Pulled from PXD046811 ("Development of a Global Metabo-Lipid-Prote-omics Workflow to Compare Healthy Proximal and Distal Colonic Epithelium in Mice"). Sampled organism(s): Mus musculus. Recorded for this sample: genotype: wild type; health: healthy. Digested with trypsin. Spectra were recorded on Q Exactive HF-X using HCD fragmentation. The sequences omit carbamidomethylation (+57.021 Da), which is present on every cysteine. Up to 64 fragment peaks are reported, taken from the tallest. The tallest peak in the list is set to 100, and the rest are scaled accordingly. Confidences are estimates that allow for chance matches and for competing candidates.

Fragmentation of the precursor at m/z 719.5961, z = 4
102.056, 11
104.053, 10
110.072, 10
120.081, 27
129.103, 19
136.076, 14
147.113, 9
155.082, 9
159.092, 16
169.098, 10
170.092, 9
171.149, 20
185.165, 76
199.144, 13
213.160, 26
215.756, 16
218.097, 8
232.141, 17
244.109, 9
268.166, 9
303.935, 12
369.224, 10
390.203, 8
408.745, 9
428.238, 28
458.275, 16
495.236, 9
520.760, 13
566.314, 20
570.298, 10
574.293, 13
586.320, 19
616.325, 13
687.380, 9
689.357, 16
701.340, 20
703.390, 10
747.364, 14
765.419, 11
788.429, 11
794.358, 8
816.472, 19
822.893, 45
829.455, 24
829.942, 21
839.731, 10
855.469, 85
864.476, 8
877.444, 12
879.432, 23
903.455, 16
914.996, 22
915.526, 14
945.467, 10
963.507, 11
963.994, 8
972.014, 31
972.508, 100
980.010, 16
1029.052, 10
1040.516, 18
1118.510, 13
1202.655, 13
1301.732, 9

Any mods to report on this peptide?
None to report.

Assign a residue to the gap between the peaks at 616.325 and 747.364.
That is a gap of 131.039, so it matches methionine (M) (residue mass 131.040).

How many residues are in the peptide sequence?
A total of 24 residues.

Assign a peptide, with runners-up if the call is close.
FFHAIMNQEIGWFDVHDVGELNTR
Probability: 99%

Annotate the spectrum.
689.357 = y6 | 788.429 = y7 | 903.455 = y8 | 1040.516 = y9 | 520.760 = y9^2+ | 570.298 = y10^2+ | 701.340 = y12^2+ | 822.893 = y14^2+ | 879.432 = y15^2+ | 616.325 = b5 | 747.364 = b6 | 495.236 = b8^2+ | 1118.510 = b9 | 102.056 = imm. E | 104.053 = imm. M | 110.072 = imm. H | 120.081 = imm. F | 159.092 = imm. W

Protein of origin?
ATP-dependent translocase ABCB1 (Abcb1a, P21447), residues 147 to 170 (other genes whose proteins hold it: 1).

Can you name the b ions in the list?
b5, b6, b8 and b9.

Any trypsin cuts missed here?
The peptide contains none.